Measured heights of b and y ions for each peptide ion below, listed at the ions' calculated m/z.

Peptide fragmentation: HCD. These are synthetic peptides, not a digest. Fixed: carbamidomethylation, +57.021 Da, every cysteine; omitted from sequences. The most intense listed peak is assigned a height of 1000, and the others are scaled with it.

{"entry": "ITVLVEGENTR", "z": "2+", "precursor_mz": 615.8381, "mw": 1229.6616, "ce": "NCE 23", "peaks": [[175.119, 33, "y1"], [215.139, 213, "b2"], [276.167, 22, "y2"], [314.207, 234, "b3"], [390.210, 63, "y3"], [402.696, 37, "y7(2+)"], [427.292, 320, "b4"], [459.238, 42, "y8(2+)"], [508.772, 269, "y9(2+)"], [519.252, 78, "y4"], [526.360, 224, "b5"], [559.296, 65, "y10(2+)"], [576.274, 584, "y5"], [655.403, 118, "b6"], [705.316, 1000, "y6"], [712.424, 17, "b7"], [804.385, 886, "y7"], [841.467, 20, "b8"], [917.469, 608, "y8"], [955.509, 9, "b9"], [1016.537, 384, "y9"], [1056.557, 8, "b10"], [1117.585, 78, "y10"]]}

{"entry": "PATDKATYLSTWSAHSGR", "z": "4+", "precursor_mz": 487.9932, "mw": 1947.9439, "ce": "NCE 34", "peaks": [[169.097, 971, "b2"], [175.119, 294, "y1"], [228.619, 259, "y4(2+)"], [232.140, 96, "y2"], [264.138, 103, "y5(2+)"], [270.145, 107, "b3"], [292.656, 76, "b6(2+)"], [307.654, 130, "y6(2+)"], [319.172, 489, "y3"], [343.179, 44, "b7(2+)"], [385.172, 190, "b4"], [400.694, 376, "y7(2+)"], [424.711, 51, "b8(2+)"], [451.217, 299, "y8(2+)"], [456.231, 646, "y4"], [481.253, 54, "b9(2+)"], [494.733, 544, "y9(2+)"], [513.267, 134, "b5"], [524.769, 50, "b10(2+)"], [527.268, 553, "y5"], [551.275, 253, "y10(2+)"], [584.304, 131, "b6"], [594.292, 57, "y16(3+)"], [614.300, 1000, "y6"], [617.971, 83, "y17(3+)"], [632.807, 90, "y11(2+)"], [685.352, 75, "b7"], [800.380, 386, "y7"], [848.415, 70, "b8"], [901.427, 173, "y8"], [988.460, 229, "y9"], [1101.544, 63, "y10"]]}

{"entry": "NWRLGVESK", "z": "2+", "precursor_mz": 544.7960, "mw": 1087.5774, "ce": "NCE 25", "peaks": [[147.113, 369, "y1"], [234.145, 1000, "y2"], [301.130, 23, "b2"], [363.187, 95, "y3"], [428.227, 25, "b7(2+)"], [457.231, 80, "b3"], [462.256, 24, "y4"], [471.743, 31, "b8(2+)"], [487.775, 92, "y8(2+)"], [519.277, 88, "y5"], [570.315, 57, "b4"], [627.336, 46, "b5"], [632.361, 108, "y6"], [726.405, 162, "b6"], [788.462, 40, "y7"], [855.447, 993, "b7"], [942.479, 235, "b8"]]}

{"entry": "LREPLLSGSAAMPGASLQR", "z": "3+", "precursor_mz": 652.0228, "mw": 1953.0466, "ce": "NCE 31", "peaks": [[175.119, 52, "y1"], [303.178, 8, "y2"], [364.706, 308, "y7(2+)"], [430.226, 13, "y8(2+)"], [433.758, 13, "b8(2+)"], [477.274, 46, "b9(2+)"], [503.294, 37, "y4"], [512.793, 39, "b10(2+)"], [548.311, 47, "b11(2+)"], [574.331, 32, "y5"], [609.372, 41, "b5"], [631.352, 158, "y6"], [673.348, 45, "y14(2+)"], [722.456, 82, "b6"], [728.405, 1000, "y7"], [809.488, 18, "b7"], [859.445, 122, "y8"], [866.509, 17, "b8"], [920.989, 16, "y18(2+)"], [930.483, 96, "y9"], [953.541, 43, "b9"], [1001.520, 14, "y10"], [1024.579, 56, "b10"], [1095.616, 207, "b11"], [1226.656, 73, "b12"]]}